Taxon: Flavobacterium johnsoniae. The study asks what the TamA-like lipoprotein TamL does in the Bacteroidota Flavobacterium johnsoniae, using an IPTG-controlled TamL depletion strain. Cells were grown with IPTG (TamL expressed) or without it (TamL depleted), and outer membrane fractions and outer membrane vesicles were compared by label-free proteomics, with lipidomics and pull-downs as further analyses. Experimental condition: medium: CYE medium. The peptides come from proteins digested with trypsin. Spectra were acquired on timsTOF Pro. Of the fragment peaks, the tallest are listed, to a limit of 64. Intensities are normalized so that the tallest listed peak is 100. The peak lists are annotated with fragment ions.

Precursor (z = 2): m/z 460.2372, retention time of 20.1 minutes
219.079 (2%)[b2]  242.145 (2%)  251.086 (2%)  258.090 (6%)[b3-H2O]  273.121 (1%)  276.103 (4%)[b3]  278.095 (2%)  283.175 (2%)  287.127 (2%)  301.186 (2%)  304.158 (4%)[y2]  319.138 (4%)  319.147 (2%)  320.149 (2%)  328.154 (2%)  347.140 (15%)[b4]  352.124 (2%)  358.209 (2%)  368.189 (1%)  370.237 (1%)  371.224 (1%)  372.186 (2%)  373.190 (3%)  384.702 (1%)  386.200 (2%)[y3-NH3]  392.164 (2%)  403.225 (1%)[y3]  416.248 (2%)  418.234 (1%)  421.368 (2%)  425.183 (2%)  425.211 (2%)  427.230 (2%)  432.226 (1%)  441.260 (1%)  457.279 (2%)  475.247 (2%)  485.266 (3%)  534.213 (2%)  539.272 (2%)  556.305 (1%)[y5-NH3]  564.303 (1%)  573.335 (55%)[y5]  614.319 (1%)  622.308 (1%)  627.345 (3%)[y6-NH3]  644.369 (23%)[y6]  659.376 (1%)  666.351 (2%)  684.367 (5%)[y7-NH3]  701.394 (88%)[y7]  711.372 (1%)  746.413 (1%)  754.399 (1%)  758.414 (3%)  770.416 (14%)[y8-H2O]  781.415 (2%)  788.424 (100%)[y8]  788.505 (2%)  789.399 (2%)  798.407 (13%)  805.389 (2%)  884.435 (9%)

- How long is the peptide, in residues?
  Length: 9 residues.

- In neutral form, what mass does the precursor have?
  Applying (m/z − 1.00728) × 2 yields 918.460 Da.

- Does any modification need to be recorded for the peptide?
  No, nothing to report.

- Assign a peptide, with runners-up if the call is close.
  MSGAIGVER
Assignment confidence: high, 99%
Alternative assignments: -